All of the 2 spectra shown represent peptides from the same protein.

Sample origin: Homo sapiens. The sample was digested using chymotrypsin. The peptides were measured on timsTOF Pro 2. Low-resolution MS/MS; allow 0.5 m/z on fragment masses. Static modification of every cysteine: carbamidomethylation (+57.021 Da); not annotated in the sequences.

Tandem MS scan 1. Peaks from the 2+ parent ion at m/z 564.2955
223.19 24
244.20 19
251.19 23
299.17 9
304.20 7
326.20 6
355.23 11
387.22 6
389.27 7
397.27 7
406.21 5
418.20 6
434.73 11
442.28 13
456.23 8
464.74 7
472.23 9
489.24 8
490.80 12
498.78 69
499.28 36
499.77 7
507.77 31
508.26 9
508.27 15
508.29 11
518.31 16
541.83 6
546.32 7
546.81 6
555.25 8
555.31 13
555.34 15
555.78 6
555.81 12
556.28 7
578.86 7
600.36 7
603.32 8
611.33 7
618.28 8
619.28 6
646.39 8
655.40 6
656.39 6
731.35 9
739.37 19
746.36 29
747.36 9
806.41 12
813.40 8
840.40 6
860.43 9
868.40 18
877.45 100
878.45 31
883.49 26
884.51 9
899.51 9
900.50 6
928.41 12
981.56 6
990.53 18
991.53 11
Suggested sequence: HLACKEEKL
Conf.: 99%
Alternative assignments: none in contention
Peak annotations: {"223.19": "a2", "251.19": "b2", "304.20": "b3-H2O", "389.27": "y3", "434.73": "b7^2+", "498.78": "b8^2+", "518.31": "y4", "555.34": "p-H2O^2+", "646.39": "y5", "739.37": "b6", "806.41": "y6", "840.40": "a7", "860.43": "y7-NH3", "868.40": "b7", "877.45": "y7", "878.45": "y7 isotope", "990.53": "y8", "991.53": "y8 isotope"}

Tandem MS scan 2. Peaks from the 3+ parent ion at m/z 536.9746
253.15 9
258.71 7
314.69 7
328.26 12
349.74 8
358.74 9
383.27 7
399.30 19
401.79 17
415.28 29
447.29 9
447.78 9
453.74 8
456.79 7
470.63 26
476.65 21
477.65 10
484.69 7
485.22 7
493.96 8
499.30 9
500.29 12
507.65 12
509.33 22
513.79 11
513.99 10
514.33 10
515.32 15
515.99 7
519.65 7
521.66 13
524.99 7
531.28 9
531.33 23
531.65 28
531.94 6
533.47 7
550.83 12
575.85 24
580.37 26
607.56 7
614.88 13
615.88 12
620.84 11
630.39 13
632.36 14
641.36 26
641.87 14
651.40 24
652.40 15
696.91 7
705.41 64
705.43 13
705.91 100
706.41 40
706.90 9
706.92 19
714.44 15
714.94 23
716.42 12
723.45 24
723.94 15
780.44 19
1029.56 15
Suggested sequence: AKKMKELEAAKKAY
Conf.: 99%
Alternative assignments: none in contention
Peak annotations: {"253.15": "y2", "328.26": "b3", "358.74": "b6^2+", "415.28": "b7^2+", "447.29": "y8^2+", "509.33": "y4", "515.32": "b9^2+", "531.33": "p-H2O^3+", "550.83": "b10^2+", "575.85": "y10^2+", "580.37": "y5", "614.88": "b11^2+", "641.36": "y11^2+", "651.40": "y6", "705.41": "y12^2+", "714.44": "b13^2+", "716.42": "b6", "780.44": "y7", "1029.56": "b9"}

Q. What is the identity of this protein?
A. Protein kinase C and casein kinase substrate in neurons protein 1 (PACSIN1, Q9BY11).

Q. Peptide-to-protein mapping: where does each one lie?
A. AKKMKELEAAKKAY (147-160), HLACKEEKL (161-169).

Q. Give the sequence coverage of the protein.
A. The peptides include 23 of the 444 residues of the protein (5%).